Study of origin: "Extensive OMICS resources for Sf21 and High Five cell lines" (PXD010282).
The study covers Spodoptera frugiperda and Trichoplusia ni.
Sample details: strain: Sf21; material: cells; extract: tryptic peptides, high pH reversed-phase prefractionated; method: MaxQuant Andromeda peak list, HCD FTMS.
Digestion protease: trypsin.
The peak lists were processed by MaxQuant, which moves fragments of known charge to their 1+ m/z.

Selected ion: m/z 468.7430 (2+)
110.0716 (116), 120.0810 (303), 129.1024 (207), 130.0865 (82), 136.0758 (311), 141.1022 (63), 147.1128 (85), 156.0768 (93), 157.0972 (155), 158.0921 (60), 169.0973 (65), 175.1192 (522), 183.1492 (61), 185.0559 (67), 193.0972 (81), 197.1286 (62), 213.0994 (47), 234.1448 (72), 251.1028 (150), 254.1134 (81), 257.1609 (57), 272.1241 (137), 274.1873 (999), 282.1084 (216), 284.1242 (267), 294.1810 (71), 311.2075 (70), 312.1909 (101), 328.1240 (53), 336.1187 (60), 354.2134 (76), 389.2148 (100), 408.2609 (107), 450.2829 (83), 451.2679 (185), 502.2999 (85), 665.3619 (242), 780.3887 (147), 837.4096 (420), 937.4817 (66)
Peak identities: 129.1024 [a(2)] | 136.0758 [Imm-Y] | 157.0972 [b(2)] | 158.0921 [y(1)-NH3] | 175.1192 [y(1)] | 254.1134 [b(3)-H2O] | 257.1609 [y(2)-NH3] | 272.1241 [b(3)] | 274.1873 [y(2)] | 336.1187 [int. GDY] | 389.2148 [y(3)] | 502.2999 [y(4)] | 665.3619 [y(5)] | 780.3887 [y(6)] | 837.4096 [y(7)]
Proposed peptide: VGDYIDVR
Estimated probability: 99%
Alternatives: -
Formula: C41H65N11O14; Intensity explained: 58%; Bonds covered: 7 of 7; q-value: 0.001; Observed mass: 935.471 Da